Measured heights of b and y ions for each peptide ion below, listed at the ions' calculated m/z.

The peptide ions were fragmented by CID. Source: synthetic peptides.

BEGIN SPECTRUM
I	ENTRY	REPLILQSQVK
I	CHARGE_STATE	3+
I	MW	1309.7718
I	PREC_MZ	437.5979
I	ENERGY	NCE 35
# m/z;rel_int (%);label
147.113;4;y_1
192.106;1;b_3(2+)
231.140;1;y_4(2+)
246.181;4;y_2
248.648;1;b_4(2+)
286.151;6;b_2
295.169;12;y_5(2+)
305.190;20;b_5(2+)
351.711;68;y_6(2+)
361.732;97;b_6(2+)
374.240;7;y_3
383.204;3;b_3
408.253;16;y_7(2+)
425.761;46;b_7(2+)
461.272;44;y_4
469.277;12;b_8(2+)
496.288;50;b_4
513.321;1;y_9(2+)
533.306;10;b_9(2+)
577.843;1;y_10(2+)
582.840;42;b_10(2+)
589.330;81;y_5
609.372;100;b_5
702.414;36;y_6
722.456;8;b_6
815.499;2;y_7
850.515;1;b_7
937.547;1;b_8
1065.605;1;b_9
END SPECTRUM

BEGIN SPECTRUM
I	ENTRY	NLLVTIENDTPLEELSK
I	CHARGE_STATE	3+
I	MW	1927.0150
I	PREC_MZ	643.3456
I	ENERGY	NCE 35
# m/z;rel_int (%);label
228.134;7;b_2
234.145;1;y_2
303.161;1;y_5(2+)
341.218;11;b_3
347.229;1;y_3
408.229;16;y_7(2+)
440.287;10;b_4
476.271;4;y_4
516.266;3;y_9(2+)
541.334;4;b_5
573.288;8;y_10(2+)
605.314;8;y_5
637.809;3;y_11(2+)
654.419;2;b_6
694.351;7;y_12(2+)
718.398;12;y_6
744.875;20;y_13(2+)
783.461;7;b_7
794.409;48;y_14(2+)
815.451;23;y_7
850.951;100;y_15(2+)
897.504;3;b_8
907.493;4;y_16(2+)
916.499;7;y_8
1012.531;3;b_9
1113.579;6;b_10
1145.568;1;y_10
1210.631;1;b_11
1274.611;1;y_11
1387.695;1;y_12
END SPECTRUM

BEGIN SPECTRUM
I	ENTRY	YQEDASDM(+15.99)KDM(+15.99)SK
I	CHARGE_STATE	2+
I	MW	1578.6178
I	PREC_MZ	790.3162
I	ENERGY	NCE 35
# m/z;rel_int (%);label
234.145;4;y_2
292.129;15;b_2
381.180;7;y_3
496.207;20;y_4
522.720;7;y_9(2+)
536.199;27;b_4
600.230;5;b_10(2+)
624.302;10;y_5
644.755;40;y_11(2+)
694.268;45;b_6
717.263;2;b_12(2+)
771.338;100;y_6
809.295;14;b_7
886.365;2;y_7
956.330;3;b_8
973.396;21;y_8
1044.434;38;y_9
1084.425;13;b_9
1159.461;28;y_10
1199.452;13;b_10
1288.503;17;y_11
1416.562;3;y_12
END SPECTRUM

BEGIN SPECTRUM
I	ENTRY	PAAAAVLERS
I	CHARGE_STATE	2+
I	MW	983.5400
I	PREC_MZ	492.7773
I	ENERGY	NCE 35
# m/z;rel_int (%);label
169.097;18;b_2
240.134;28;b_3
262.151;7;y_2
302.177;1;y_5(2+)
311.171;26;b_4
373.214;1;y_7(2+)
382.208;32;b_5
391.194;22;y_3
408.732;1;y_8(2+)
440.256;100;b_9(2+)
481.277;16;b_6
504.278;51;y_4
594.361;12;b_7
603.346;63;y_5
674.383;62;y_6
723.404;4;b_8
745.420;32;y_7
816.457;67;y_8
879.505;5;b_9
887.495;15;y_9
END SPECTRUM

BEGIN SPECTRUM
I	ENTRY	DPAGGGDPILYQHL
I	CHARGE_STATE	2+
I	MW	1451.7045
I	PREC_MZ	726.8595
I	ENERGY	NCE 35
# m/z;rel_int (%);label
213.087;2;b_2
269.161;10;y_2
284.124;16;b_3
341.146;9;b_4
397.219;8;y_3
398.167;12;b_5
442.255;1;y_7(2+)
455.188;16;b_6
499.769;1;y_8(2+)
528.280;1;y_9(2+)
556.790;1;y_10(2+)
560.283;39;y_4
570.215;63;b_7
585.301;3;y_11(2+)
620.820;9;y_12(2+)
661.312;23;b_13(2+)
667.268;1;b_8
669.346;20;y_13(2+)
673.367;36;y_5
780.352;27;b_9
786.451;2;y_6
883.504;100;y_7
893.436;37;b_10
998.531;16;y_8
1055.552;21;y_9
1056.500;32;b_11
1112.573;28;y_10
1169.595;52;y_11
1184.558;12;b_12
1240.632;9;y_12
1321.617;1;b_13
1337.685;1;y_13
END SPECTRUM

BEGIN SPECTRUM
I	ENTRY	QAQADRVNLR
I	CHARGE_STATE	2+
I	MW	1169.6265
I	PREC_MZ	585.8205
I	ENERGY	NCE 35
# m/z;rel_int (%);label
175.119;14;y_1
200.103;8;b_2
288.203;12;y_2
328.162;8;b_3
329.211;97;y_5(2+)
385.201;9;b_7(2+)
386.725;6;y_6(2+)
399.199;2;b_4
402.246;19;y_3
422.243;3;y_7(2+)
442.223;2;b_8(2+)
486.273;9;y_8(2+)
498.765;6;b_9(2+)
501.314;45;y_4
514.226;27;b_5
521.791;10;y_9(2+)
657.415;100;y_5
670.327;7;b_6
769.395;8;b_7
772.442;2;y_6
843.480;1;y_7
883.438;12;b_8
971.538;3;y_8
996.522;37;b_9
1042.575;1;y_9
END SPECTRUM

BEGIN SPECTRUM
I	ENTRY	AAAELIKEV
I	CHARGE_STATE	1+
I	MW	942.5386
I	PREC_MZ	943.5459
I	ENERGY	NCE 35
# m/z;rel_int (%);label
343.161;3;b_4
375.224;12;y_3
456.245;32;b_5
488.308;7;y_4
569.329;42;b_6
601.392;4;y_5
697.424;7;b_7
730.435;3;y_6
801.472;4;y_7
826.467;100;b_8
872.509;1;y_8
END SPECTRUM

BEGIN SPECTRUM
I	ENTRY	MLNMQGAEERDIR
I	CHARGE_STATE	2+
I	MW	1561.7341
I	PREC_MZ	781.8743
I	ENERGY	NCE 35
# m/z;rel_int (%);label
245.132;1;b_2
288.203;46;y_2
359.175;3;b_3
403.230;2;y_3
409.212;1;y_6(2+)
473.241;1;y_8(2+)
490.215;1;b_4
537.270;2;y_9(2+)
559.331;5;y_4
618.274;3;b_5
638.276;1;b_11(2+)
659.812;2;y_11(2+)
675.295;2;b_6
688.374;8;y_5
694.818;1;b_12(2+)
716.354;1;y_12(2+)
746.332;4;b_7
817.416;1;y_6
875.375;1;b_8
888.453;1;y_7
945.475;2;y_8
1004.418;1;b_9
1073.533;1;y_9
1160.519;1;b_10
1204.574;1;y_10
1275.546;100;b_11
1318.617;1;y_11
1388.630;5;b_12
END SPECTRUM

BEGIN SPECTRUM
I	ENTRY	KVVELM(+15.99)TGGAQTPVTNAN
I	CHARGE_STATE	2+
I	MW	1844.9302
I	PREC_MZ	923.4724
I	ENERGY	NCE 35
# m/z;rel_int (%);label
318.141;2;y_3
327.239;3;b_3
419.188;8;y_4
456.282;3;b_4
466.250;2;b_9(2+)
518.257;1;y_5
569.366;6;b_5
615.310;49;y_6
616.321;11;b_12(2+)
664.848;1;b_13(2+)
714.382;4;b_14(2+)
716.357;29;y_7
716.401;29;b_6
764.906;6;b_15(2+)
817.449;13;b_7
821.927;15;b_16(2+)
844.416;13;y_8
857.446;100;b_17(2+)
874.470;9;b_8
915.453;8;y_9
931.492;3;b_9
972.474;4;y_10
1002.529;13;b_10
1029.496;7;y_11
1130.544;40;y_12
1130.587;40;b_11
1231.635;82;b_12
1277.579;6;y_13
1328.688;1;b_13
1390.663;6;y_14
1427.756;29;b_14
1519.706;6;y_15
1528.804;7;b_15
1618.774;1;y_16
1642.847;1;b_16
1713.884;1;b_17
1717.843;1;y_17
END SPECTRUM